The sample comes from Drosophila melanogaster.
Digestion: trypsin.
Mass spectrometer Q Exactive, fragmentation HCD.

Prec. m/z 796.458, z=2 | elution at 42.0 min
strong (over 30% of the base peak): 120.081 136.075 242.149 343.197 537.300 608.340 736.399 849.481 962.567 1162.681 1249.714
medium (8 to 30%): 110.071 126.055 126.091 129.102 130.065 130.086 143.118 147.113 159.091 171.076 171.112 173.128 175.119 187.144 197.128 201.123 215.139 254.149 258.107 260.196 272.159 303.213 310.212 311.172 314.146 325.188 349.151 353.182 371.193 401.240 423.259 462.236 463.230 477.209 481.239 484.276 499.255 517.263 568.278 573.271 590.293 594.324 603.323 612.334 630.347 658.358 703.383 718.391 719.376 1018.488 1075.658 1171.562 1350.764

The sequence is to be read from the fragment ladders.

Charge 2+ and m/z 796.458 put the neutral mass of the precursor at 1590.901 Da.

y-ion series, C-terminus onward, starting at 19.018 (water plus a proton):
y1 147.113: +128.095 = K
y2 260.196: +113.083 = L/I
y3 423.259: +163.063 = Y
y4 537.300: +114.041 = N
y5 608.340: +71.040 = A
y6 736.399: +128.059 = Q
y7 849.481: +113.082 = L/I
y8 962.567: +113.086 = L/I
y9 1075.658: +113.091 = L/I
y10 1162.681: +87.023 = S
y11 1249.714: +87.033 = S
y12 1350.764: +101.050 = T
Going from the last y ion to the whole peptide (MH+): 241.14 = a gap that may be L/I + Q (this step gives no order)

The b ladder begins at 1.007 (a proton) and is read from the N-terminus:
b(n) 242.149: +241.142 = a gap that may be L/I + Q (this step gives no order)
b(n) 343.197: +101.048 = T
b(n) 517.263: +174.066 = a gap that may be A + C, or S + S (this step gives no order)
b(n) 630.347: +113.084 = L/I

Sequence with mass gaps: (241.142 Da)TSSLLLQANYLK. Leu and Ile weigh the same, so both are written L.

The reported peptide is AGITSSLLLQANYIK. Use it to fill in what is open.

The gap of 241.142 is AGI, calculated 241.143.
Total: 1590.898 Da calculated, 1590.901 Da from the precursor.

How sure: 0.99
Fragment matches: 147.113 [y1], 260.196 [y2], 423.259 [y3], 537.300 [y4], 608.340 [y5], 736.399 [y6], 849.481 [y7], 962.567 [y8], 1075.658 [y9], 1162.681 [y10], 1249.714 [y11], 1350.764 [y12], 242.149 [b3], 343.197 [b4], 517.263 [b6], 630.347 [b7], 129.102 [y1-H2O], 130.086 [y1-NH3], 719.376 [y6-NH3], 325.188 [b4-H2O], 499.255 [b6-H2O], 612.334 [b7-H2O], 143.118 [int. GI-CO], 171.112 [int. GI], 173.128 [int. SL-CO], 187.144 [int. IT-CO], 197.128 [int. IT-H2O], 201.123 [int. SL], 215.139 [int. IT], 254.149 [int. GIT-H2O], 272.159 [int. GIT], 314.146 [int. QAN], 349.151 [int. ANY], 401.240 [int. SSLL], 462.236 [int. ANYI], 477.209 [int. QANY], 136.075 [Imm-Y]